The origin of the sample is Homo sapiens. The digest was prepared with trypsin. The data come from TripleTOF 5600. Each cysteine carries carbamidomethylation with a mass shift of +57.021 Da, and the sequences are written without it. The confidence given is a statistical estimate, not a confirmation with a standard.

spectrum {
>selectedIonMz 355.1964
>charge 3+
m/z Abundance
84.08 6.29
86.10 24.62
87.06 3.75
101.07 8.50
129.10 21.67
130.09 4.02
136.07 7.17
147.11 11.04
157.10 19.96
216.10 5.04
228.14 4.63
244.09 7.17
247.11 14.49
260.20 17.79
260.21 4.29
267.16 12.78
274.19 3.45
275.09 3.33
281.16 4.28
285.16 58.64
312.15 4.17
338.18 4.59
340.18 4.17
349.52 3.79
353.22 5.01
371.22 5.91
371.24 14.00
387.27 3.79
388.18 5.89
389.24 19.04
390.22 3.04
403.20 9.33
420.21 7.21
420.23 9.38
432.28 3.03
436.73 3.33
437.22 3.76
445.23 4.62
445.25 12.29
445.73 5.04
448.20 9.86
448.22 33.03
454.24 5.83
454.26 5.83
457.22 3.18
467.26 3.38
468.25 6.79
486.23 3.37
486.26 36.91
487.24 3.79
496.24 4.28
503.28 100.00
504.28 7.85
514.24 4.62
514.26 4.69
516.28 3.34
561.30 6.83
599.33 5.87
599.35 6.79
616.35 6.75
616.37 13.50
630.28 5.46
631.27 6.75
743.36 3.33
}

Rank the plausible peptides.
#1 GVQYLNEIK (prob. 99%)

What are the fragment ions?
84.08 (immonium K-NH3), 86.10 (immonium L/I), 87.06 (immonium N), 101.07 (immonium Q), 129.10 (a2), 136.07 (immonium Y), 147.11 (y1), 157.10 (b2), 228.14 (int. VQ), 260.20 (y2), 285.16 (b3), 349.52 (p-NH3+++), 389.24 (y3), 390.22 (y6++), 445.25 (y7-H2O++), 445.73 (y7-NH3++), 448.22 (b4), 454.26 (y7++), 486.26 (y4-NH3), 503.28 (y4), 561.30 (b5), 616.37 (y5)